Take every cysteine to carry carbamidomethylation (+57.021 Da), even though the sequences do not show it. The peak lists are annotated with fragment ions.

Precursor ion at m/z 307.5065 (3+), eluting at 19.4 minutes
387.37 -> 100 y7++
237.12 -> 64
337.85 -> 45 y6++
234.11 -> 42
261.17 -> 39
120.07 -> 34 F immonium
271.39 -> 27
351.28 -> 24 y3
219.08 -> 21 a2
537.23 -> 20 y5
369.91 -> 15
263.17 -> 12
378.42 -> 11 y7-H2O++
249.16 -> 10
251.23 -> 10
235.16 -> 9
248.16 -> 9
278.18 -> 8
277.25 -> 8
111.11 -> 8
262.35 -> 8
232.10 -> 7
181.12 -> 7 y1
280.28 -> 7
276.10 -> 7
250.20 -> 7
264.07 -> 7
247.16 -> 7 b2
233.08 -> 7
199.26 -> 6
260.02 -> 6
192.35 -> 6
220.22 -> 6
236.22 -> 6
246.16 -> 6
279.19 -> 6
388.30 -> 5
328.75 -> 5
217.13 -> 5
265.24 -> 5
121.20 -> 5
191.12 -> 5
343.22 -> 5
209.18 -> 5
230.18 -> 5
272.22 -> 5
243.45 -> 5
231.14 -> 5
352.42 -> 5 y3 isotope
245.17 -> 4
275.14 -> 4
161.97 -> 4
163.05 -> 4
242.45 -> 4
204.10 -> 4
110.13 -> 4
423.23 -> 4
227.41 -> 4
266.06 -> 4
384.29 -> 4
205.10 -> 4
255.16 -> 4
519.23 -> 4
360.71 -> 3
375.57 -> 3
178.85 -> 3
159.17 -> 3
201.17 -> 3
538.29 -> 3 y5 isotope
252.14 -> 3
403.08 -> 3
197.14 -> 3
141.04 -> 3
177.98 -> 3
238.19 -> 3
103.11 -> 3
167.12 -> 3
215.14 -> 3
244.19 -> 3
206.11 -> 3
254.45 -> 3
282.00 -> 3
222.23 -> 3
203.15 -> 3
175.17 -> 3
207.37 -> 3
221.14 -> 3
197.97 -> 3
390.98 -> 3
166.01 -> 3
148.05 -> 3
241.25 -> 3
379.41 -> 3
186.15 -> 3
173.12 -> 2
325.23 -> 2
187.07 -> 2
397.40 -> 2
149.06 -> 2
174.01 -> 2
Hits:
- FVHGEGLR[+6.0201]	98%
Modified residues: a heavy SILAC label on R8
Elemental formula: C35[13C]6H63N13O11
Error: +0.6 ppm
Bonds covered: 5 of 7
From protein: Translocator protein (TSPO, P30536)
Position in protein: 25-32
Protein's organism: Homo sapiens
Order not fixed by the main ion series: G4-E5, G6-L7

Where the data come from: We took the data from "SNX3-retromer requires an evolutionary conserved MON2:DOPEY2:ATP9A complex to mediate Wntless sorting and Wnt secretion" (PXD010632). This one is from Homo sapiens. Sample conditions: strain: RPE-1; material: cell lysate; extract: GFP nanotrap immunoprecipitation; silac channels: GFP (light), GFP-SNX3 (medium), GFP-SNX12 (heavy). Protease: trypsin. Acquisition: CID on LTQ Orbitrap Velos. Expect fragment mass errors of up to 0.5 m/z.